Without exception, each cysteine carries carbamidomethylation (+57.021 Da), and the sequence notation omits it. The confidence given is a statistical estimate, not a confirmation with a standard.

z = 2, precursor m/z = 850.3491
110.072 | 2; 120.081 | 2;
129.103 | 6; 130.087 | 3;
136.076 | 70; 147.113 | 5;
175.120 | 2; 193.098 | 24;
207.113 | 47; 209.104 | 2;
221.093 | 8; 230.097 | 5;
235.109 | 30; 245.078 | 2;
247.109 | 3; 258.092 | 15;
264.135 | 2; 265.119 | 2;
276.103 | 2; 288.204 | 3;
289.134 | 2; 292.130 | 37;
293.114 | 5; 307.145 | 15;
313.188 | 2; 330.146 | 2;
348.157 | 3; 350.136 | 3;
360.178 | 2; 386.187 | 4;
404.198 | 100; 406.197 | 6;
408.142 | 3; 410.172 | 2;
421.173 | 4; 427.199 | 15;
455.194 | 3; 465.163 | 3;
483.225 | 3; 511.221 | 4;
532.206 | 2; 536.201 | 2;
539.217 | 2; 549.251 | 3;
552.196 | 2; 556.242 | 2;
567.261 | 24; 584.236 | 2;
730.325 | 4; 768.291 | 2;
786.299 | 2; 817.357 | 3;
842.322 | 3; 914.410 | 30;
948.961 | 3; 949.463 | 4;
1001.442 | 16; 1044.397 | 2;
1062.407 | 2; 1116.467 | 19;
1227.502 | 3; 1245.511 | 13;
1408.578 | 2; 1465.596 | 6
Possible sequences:
  YAGYEDSPSYYPCK (prob. 0.99)
Calculated monoisotopic mass: 1698.6872 Da; Explained intensity: 91%; Bond coverage: 12 of 13; Measured neutral mass: 1698.684 Da; Peptide ends: one end was not made by the enzyme; Stretches of unproven order: Y1-A2
Fragment matches: 404.20 y(3)+ | 136.08 imm. Y | 207.11 a(2)+ | 292.13 b(3)+ | 914.41 y(7)+ | 235.11 b(2)+ | 567.26 y(4)+ | 193.10 internal-GY-CO | 1116.47 y(9)+ | 1001.44 y(8)+ | 258.09 internal-PC | 427.20 a(4)+ | 307.15 y(2)+ | 1245.51 y(10)+ | 221.09 internal-GY | 1465.60 y(12)+ | 129.10 y(1)-H2O+ | 293.11 internal-YE | 230.10 internal-PC-CO | 147.11 y(1)+ | 730.33 y(5)+ | 421.17 internal-AGYE | 386.19 y(3)-H2O+ | 511.22 internal-PSYY | 350.14 internal-GYE | 348.16 internal-PSY | 455.19 b(4)+ | 817.36 y(6)+ | 1227.50 y(10)-H2O+ | 465.16 internal-GYED | 549.25 y(4)-H2O+ | 408.14 internal-YED | 130.09 y(1)-NH3+ | 265.12 internal-YE-CO | 245.08 internal-ED | 330.15 internal-PSY-H2O | 584.24 b(5)+ | 768.29 b(7)-H2O+ | 556.24 a(5)+ | 289.13 y(2)-H2O+ | 1408.58 y(11)+ | 786.30 b(7)+ | 264.14 a(3)+

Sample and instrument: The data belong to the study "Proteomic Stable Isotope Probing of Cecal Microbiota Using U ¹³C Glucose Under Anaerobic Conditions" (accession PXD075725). Sample details: organism: mouse cecal microbiota; treatment: 100% U-13C glucose labelling; medium: deoxygenated M9 medium with 0.3 g/L sodium thioglycolate; setting: anaerobic incubation. The proteins were cleaved with trypsin. MS instrument: Orbitrap Fusion Lumos | fragmentation: HCD.